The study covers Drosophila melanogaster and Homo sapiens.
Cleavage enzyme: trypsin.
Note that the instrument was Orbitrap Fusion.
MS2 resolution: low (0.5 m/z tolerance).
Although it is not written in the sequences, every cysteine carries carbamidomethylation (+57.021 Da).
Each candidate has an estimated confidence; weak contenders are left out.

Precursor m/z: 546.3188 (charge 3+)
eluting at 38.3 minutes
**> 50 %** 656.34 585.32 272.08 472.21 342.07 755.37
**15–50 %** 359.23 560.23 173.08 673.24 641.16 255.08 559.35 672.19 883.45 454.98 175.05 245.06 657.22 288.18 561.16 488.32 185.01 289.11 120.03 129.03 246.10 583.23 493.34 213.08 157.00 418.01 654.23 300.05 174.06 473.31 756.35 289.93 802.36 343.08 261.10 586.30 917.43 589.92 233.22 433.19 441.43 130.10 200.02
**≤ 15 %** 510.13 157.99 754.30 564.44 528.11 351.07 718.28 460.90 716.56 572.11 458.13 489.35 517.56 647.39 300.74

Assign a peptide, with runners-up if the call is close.
WLPDEIQVALLAIR, almost certain, 99%

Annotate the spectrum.
157.00 y1-H2O | 175.05 y1 | 272.08 a2 | 288.18 y2 | 300.05 b2 | 359.23 y3 | 472.21 y4 | 473.31 y4 13C | 583.23 b10 2+ | 585.32 y5 | 586.30 y5 13C | 641.16 b5 | 656.34 y6 | 657.22 y6 13C | 754.30 b6 | 755.37 y7 | 756.35 y7 13C | 883.45 y8